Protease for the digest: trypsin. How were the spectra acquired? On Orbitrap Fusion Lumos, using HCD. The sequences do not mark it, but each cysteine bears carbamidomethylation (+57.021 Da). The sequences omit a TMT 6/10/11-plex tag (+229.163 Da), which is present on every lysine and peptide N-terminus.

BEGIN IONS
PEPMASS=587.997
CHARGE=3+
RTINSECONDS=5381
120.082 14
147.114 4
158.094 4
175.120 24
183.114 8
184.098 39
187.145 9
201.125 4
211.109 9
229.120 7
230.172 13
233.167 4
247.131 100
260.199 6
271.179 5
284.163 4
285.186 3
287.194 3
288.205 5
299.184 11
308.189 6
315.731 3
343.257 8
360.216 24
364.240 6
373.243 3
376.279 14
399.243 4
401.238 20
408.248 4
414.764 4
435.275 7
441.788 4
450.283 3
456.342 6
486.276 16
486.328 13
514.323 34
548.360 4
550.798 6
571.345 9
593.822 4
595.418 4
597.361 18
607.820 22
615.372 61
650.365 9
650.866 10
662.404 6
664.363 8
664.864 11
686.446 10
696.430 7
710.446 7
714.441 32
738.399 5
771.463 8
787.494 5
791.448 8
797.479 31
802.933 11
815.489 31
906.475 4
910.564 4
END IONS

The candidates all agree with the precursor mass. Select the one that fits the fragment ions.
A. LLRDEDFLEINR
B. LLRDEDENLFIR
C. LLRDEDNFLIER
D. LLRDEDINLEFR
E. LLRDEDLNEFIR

Choice B, LLRDEDENLFIR. How many b and y ions match? 7 for A, 14 for B, 7 for C, 7 for D and 10 for E.

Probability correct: 99%
Identified fragments:
  120.082 immonium F
  158.094 y1-NH3+
  175.120 y1+
  230.172 cleaved tag
  271.179 y2-NH3+
  288.205 y2+
  343.257 b1+
  364.240 b4++
  435.275 y3+
  456.342 b2+
  486.276 b6++
  548.360 y4+
  550.798 b7++
  595.418 b3-NH3+
  607.820 b8++
  662.404 y5+
  664.363 b9++
  664.864 b9++ M+1
  710.446 b4-NH3+
  791.448 y6+
  906.475 y7+